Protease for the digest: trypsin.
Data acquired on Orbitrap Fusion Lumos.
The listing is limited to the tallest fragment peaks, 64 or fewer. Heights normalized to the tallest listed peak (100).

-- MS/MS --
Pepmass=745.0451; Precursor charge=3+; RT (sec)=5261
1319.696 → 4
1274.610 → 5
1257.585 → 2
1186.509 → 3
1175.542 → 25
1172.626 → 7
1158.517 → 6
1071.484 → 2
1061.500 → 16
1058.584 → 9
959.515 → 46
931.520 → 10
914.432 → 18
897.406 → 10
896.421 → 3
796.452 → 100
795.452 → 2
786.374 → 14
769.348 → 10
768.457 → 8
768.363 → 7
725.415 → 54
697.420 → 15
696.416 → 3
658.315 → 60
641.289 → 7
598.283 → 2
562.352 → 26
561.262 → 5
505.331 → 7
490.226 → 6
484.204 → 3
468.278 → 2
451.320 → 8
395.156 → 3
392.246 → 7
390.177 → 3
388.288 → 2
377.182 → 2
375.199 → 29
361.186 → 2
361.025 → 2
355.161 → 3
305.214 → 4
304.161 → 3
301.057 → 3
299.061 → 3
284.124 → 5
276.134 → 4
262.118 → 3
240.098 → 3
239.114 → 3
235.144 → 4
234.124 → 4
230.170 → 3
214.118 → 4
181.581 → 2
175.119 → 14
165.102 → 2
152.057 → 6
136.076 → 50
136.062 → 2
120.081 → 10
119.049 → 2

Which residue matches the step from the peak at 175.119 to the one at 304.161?
A difference of 129.042 is observed; it matches glutamate (E), residue mass 129.043.

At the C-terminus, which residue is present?
Arginine, R.

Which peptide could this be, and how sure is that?
(tmtpro)-SLGYAYVNFQQPADAER (confident)

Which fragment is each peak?
120.081 is immonium F, 136.076 is immonium Y, 175.119 is y1, 214.118 is VN internal, 234.124 is NF-CO internal, 262.118 is NF internal, 276.134 is FQ internal, 284.124 is PAD internal, 304.161 is y2, 305.214 is intact tag, 355.161 is PADA internal, 361.186 is VNF internal, 375.199 is y3, 377.182 is YVN internal, 390.177 is NFQ internal, 392.246 is b1, 484.204 is PADAE internal, 490.226 is y4, 505.331 is b2, 561.262 is y5, 562.352 is b3, 641.289 is y6-NH3, 658.315 is y6, 697.420 is a4, 725.415 is b4, 768.363 is y7-H2O, 768.457 is a5, 769.348 is y7-NH3, 786.374 is y7, 796.452 is b5, 896.421 is y8-H2O, 897.406 is y8-NH3, 914.432 is y8, 931.520 is a6, 959.515 is b6, 1058.584 is b7, 1061.500 is y9, 1158.517 is y10-NH3, 1172.626 is b8, 1175.542 is y10, 1257.585 is y11-NH3, 1274.610 is y11, 1319.696 is b9

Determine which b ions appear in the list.
b1, b2, b3, b4, b5, b6, b7, b8 and b9.